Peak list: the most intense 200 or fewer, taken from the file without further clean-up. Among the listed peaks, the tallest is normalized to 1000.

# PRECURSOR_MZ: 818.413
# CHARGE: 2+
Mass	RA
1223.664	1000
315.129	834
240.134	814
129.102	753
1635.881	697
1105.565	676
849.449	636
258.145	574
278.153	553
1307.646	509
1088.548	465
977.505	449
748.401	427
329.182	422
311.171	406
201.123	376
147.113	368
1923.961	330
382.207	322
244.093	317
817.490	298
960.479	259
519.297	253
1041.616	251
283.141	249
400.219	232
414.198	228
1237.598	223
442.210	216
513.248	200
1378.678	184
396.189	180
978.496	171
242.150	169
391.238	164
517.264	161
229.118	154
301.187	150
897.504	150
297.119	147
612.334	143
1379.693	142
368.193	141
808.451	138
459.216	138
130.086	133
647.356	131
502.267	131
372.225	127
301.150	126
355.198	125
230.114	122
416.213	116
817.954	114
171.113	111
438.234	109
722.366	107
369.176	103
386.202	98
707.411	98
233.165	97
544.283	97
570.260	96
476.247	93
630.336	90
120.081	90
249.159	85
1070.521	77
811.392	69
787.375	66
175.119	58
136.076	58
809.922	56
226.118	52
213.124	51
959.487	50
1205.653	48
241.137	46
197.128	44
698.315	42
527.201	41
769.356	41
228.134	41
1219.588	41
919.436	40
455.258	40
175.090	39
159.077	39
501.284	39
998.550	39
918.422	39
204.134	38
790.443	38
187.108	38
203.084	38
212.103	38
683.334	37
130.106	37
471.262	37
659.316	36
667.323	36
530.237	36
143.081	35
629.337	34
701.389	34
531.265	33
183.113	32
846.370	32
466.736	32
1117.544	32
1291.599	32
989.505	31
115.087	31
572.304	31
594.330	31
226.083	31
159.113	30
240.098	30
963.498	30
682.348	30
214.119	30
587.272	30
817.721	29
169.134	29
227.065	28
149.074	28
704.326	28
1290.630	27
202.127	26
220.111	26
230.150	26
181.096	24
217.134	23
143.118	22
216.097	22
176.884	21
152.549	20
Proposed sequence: ASVAAMQQTTQQIMK
Confidence in the match: high, 99%
Calculated mass: 1634.8120 Da; Share of listed intensity explained: 53%; Species: Nematostella vectensis; Observed mass: 1634.811 Da; Order not fixed by the main ion series: A1-S2
Ion assignments:
147.113 y1
278.153 y2
391.238 y3
519.297 y4
647.356 y5
748.401 y6
849.449 y7
977.505 y8
1105.565 y9
1307.646 y11
1378.678 y12
159.077 b2
258.145 b3
329.182 b4
400.219 b5
531.265 b6
659.316 b7
787.375 b8
129.102 y1-H2O
130.086 y1-NH3
501.284 y4-H2O
502.267 y4-NH3
959.487 y8-H2O
960.479 y8-NH3
1088.548 y9-NH3
544.283 y9-H2O++
1219.588 y10-NH3
1290.630 y11-NH3
240.134 b3-H2O
311.171 b4-H2O
382.207 b5-H2O
513.248 b6-H2O
769.356 b8-H2O
230.150 a3
301.187 a4
372.225 a5
115.087 int AA-CO
143.081 int AA
143.118 int VA-CO
159.113 int SV-CO
171.113 int VA
175.090 int AM-CO
187.108 int SV
203.084 int AM
212.103 int QT-H2O
230.114 int QT
242.150 int QI
459.216 int QQTT
130.106 y1-H2O isotope
241.137 b3-H2O isotope
1379.693 y12 isotope

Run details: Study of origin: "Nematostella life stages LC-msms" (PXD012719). The sample comes from Nematostella vectensis. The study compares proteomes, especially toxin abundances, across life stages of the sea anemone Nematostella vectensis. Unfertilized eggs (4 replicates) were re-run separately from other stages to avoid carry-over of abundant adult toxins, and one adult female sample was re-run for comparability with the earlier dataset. Enzyme used for proteolysis: trypsin. Acquisition was done on Q Exactive. Peaks come from MaxQuant's processed lists, in which most multiply charged fragments are given as 1+.